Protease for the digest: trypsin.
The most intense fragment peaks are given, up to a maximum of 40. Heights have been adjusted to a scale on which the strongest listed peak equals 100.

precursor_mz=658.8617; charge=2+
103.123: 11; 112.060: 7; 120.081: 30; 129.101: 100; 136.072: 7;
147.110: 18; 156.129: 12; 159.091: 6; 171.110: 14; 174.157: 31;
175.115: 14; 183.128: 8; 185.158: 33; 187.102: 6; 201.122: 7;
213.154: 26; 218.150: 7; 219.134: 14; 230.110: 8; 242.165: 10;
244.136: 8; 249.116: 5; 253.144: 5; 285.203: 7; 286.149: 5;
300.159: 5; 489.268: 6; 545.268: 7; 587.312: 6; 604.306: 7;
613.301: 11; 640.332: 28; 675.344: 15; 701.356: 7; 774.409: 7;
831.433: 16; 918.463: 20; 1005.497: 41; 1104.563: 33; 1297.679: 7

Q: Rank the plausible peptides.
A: LVVSSGVANDSLR [very high, 99%]

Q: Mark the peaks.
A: 604.31 (y5); 675.34 (y6); 774.41 (y7); 831.43 (y8); 918.46 (y9); 1005.50 (y10); 1104.56 (y11)

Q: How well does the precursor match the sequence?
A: The mass error is -0.6 ppm, as the calculated m/z is 658.8621.

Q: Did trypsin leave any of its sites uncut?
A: No site was missed.

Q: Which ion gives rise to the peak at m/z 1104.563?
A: The peak at m/z 1104.563 is the ion y11, which here means the last 11 residues (VSSGVANDSLR), charge 1+.